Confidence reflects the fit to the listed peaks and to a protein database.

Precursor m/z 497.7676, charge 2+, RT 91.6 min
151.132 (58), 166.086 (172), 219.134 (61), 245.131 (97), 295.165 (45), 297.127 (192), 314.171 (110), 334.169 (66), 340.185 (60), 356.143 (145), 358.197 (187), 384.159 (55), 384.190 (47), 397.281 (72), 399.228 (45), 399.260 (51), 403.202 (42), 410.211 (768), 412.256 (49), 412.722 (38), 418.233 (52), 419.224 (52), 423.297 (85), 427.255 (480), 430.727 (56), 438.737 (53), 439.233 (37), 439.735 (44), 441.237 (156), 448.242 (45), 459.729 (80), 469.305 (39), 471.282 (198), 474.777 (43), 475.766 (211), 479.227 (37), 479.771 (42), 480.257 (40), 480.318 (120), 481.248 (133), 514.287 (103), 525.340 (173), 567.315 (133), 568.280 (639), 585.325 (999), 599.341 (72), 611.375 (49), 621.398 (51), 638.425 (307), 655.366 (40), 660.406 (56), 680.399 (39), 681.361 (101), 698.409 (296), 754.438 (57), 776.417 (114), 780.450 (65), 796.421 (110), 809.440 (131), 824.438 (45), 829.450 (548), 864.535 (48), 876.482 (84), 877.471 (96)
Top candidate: AEIISALMF (prob. 99%)
Modified residues: none | Elemental formula: C46H75N9O13S | Monoisotopic mass: 993.5205 Da | Explained intensity: 56% | From protein: Protein kinase C eta type (PRKCH, P24723) | Protein positions: 461-469
Fragment ions: b6 at 585.325, y3 at 410.211, y5 at 568.280, b8 at 829.450, b4 at 427.255, b7 at 698.409, y2 at 297.127, y1 at 166.086, y4 at 481.248, b6-H2O at 567.315, b3 at 314.171, b5 at 514.287, y6 at 681.361, internal LM at 245.131, a4 at 399.260, internal SALM at 403.202, b7-H2O at 680.399

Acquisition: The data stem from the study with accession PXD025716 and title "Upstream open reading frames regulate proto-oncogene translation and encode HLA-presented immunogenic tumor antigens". organism=Homo sapiens. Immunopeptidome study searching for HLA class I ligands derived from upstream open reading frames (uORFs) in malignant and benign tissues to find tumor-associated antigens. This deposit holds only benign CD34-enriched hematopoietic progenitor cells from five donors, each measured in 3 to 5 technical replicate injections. Sample conditions: material: CD34-enriched hematopoietic progenitor cells from mobilized blood; clinical group: benign (no hematological malignancy); extract: HLA class I peptides (W6/32 immunoaffinity); method: nano-LC-MS/MS, Orbitrap Fusion Lumos, CID, positive. Digestion: none; peptides measured without protease treatment. Peptides were fragmented with CID.